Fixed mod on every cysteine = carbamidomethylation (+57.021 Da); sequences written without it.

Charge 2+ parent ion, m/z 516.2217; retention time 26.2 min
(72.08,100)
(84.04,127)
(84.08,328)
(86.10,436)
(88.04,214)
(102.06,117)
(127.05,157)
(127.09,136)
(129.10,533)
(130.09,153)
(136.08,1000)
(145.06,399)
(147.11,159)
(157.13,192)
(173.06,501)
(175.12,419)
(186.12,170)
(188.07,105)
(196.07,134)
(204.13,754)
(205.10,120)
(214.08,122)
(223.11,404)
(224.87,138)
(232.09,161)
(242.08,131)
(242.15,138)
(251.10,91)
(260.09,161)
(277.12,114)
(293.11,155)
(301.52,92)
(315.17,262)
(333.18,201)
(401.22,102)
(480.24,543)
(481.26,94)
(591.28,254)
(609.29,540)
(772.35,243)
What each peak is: 84.04 -> imm E-H2O; 84.08 -> imm K-NH3; 88.04 -> a1+; 102.06 -> imm E; 129.10 -> y1-H2O+; 130.09 -> y1-NH3+; 136.08 -> imm Y; 145.06 -> a2+; 147.11 -> y1+; 173.06 -> b2+; 186.12 -> y2-H2O+; 204.13 -> y2+; 223.11 -> SY-CO internal; 232.09 -> a3+; 242.08 -> b3-H2O+; 251.10 -> SY internal; 260.09 -> b3+; 277.12 -> EF internal; 293.11 -> YE internal; 315.17 -> y3-H2O+; 333.18 -> y3+; 480.24 -> y4+; 591.28 -> y5-H2O+; 609.29 -> y5+; 772.35 -> y6+
Potential peptides:
1. DGSYEFEGK (99%)
Modifications: none
Monoisotopic mass: 1030.4244 Da
Precursor error: +4.4 ppm
Cleavages seen: 7 of 8
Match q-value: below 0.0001
Protein match: Enolase (eno, A0ABY6I711)
Location: 253-261
Order taken from the database: D1-G2

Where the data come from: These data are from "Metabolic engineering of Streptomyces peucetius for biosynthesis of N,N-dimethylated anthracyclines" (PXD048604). Species sampled: Streptomyces peucetius subsp. caesius. Cleavage enzyme: trypsin. Fragmentation was carried out by HCD, with Q Exactive HF as the instrument.